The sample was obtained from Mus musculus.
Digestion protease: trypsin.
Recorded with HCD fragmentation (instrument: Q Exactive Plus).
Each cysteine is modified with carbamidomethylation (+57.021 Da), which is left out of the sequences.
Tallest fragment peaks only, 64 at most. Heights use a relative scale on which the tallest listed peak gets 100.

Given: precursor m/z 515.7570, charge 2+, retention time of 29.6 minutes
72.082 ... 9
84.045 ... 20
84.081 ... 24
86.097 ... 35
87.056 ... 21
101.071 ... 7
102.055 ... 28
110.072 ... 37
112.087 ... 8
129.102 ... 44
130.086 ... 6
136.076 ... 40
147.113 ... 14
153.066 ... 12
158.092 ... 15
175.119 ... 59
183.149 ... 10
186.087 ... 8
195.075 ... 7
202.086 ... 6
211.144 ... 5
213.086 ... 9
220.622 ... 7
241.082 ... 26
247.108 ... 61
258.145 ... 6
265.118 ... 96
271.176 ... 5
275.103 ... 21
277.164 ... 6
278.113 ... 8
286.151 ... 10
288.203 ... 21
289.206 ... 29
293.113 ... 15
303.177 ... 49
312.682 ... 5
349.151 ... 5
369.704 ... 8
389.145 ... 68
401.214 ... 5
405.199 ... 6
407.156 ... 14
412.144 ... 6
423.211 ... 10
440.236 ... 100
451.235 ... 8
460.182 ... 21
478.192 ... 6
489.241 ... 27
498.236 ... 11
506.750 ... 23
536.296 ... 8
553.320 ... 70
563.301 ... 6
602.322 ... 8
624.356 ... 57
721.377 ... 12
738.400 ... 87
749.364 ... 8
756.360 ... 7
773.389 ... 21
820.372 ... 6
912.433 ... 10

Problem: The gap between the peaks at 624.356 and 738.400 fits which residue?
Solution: The gap comes to 114.044. The residue that fits is asparagine (N), residue mass 114.043.

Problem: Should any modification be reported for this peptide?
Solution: No modification to report.

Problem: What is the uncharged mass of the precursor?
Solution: Taking the proton mass 1.00728 off the m/z and then multiplying by 2 gives 1029.499 Da.

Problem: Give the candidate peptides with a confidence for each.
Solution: EYNALHQR
How sure: 99%
Runners-up: none found

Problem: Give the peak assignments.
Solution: 175.119 [y1 +R], 303.177 [y2 +Q], 440.236 [y3 +H], 553.320 [y4 +L], 277.164 [y4++], 624.356 [y5 +A], 312.682 [y5++], 738.400 [y6 +N], 369.704 [y6++], 451.235 [y7++ +Y], 293.113 [b2 +EY], 407.156 [b3 +N], 478.192 [b4 +A], 158.092 [y1-NH3], 286.151 [y2-NH3], 423.211 [y3-NH3], 536.296 [y4-NH3], 721.377 [y6-NH3], 275.103 [b2-H2O], 389.145 [b3-H2O], 460.182 [b4-H2O], 102.055 [a1], 265.118 [a2], 506.750 [parent-H2O++], 186.087 [NA internal], 278.113 [YN internal], 349.151 [YNA internal], 84.045 [Imm-E-H2O], 86.097 [Imm-L/I], 87.056 [Imm-N], 101.071 [Imm-Q], 110.072 [Imm-H], 112.087 [Imm-R-NH3], 136.076 [Imm-Y]